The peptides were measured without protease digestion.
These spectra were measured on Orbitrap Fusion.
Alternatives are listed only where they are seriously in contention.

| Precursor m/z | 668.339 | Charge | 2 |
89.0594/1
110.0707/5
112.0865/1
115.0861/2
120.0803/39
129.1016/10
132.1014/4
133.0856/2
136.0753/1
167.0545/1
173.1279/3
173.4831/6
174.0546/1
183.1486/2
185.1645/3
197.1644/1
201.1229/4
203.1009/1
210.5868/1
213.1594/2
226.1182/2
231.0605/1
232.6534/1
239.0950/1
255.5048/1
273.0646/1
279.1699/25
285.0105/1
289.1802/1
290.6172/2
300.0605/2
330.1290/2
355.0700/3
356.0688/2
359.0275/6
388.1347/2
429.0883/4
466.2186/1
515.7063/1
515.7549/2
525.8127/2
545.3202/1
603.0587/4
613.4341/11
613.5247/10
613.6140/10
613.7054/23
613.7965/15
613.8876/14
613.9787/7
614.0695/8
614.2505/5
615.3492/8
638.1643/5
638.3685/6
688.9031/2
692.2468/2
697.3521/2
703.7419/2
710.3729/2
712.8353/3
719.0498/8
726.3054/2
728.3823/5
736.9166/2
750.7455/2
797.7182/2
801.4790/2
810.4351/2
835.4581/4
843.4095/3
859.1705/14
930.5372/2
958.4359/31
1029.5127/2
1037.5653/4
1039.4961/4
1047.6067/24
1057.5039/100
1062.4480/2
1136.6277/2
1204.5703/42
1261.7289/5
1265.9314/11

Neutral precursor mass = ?
A neutral mass of 1334.663 Da follows from (m/z − 1.00728) × 2.

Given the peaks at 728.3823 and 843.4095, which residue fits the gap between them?
The separation is 115.0272, consistent with aspartate (D) at residue mass 115.0269.

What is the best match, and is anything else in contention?
KLEEEVDDVFL (confidence 99%)

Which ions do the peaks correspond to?
132.10  y(1)
279.17  y(2)
728.38  b(6)
843.41  b(7)
958.44  b(8)
1057.50  b(9)
1204.57  b(10)
710.37  b(6)-H2O
1039.50  b(9)-H2O
1029.51  a(9)
231.06  int. DD
330.13  int. VDD
388.13  int. EEE
120.08  immonium F

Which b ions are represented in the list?
b6, b7, b8, b9 and b10.

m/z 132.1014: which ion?
It is y(1) at m/z 132.1014: the last residue (L), charge 1+.

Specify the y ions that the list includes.
y1 and y2.